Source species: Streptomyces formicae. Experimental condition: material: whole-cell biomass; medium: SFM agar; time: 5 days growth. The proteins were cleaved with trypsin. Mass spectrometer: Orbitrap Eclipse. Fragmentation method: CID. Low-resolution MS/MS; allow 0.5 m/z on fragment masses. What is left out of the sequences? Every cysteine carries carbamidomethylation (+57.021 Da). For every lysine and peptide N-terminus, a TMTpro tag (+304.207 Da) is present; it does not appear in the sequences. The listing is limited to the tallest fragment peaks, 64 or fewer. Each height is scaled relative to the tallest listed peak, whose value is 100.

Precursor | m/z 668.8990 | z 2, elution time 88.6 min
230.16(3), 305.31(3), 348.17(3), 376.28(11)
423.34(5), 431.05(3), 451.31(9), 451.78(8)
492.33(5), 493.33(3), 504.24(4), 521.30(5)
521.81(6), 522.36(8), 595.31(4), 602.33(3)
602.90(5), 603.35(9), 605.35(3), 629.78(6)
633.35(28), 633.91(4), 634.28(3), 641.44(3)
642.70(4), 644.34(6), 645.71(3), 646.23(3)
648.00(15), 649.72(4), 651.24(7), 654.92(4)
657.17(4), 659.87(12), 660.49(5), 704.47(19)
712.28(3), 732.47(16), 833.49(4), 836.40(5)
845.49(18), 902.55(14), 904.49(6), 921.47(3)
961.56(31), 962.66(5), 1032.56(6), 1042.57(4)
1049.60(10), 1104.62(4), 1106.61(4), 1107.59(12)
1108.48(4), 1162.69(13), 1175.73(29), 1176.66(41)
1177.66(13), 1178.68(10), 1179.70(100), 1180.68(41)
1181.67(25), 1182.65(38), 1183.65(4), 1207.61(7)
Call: AGAEVLGFLR, 0.99
Formula: C55[13C]7H102N14[15N]2O16 | Backbone bonds with an ion: 9 of 9 | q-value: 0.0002 | Measured neutral mass: 1335.783 Da
Fragment assignments: 376.28 b1 | 492.33 y4 | 504.24 b3 | 633.35 b4 | 659.87 p-H2O^2 | 704.47 y6 | 732.47 b5 | 833.49 y7 | 845.49 b6 | 902.55 b7 | 904.49 y8 | 961.56 y9 | 962.66 y9 isotope | 1049.60 b8 | 1162.69 b9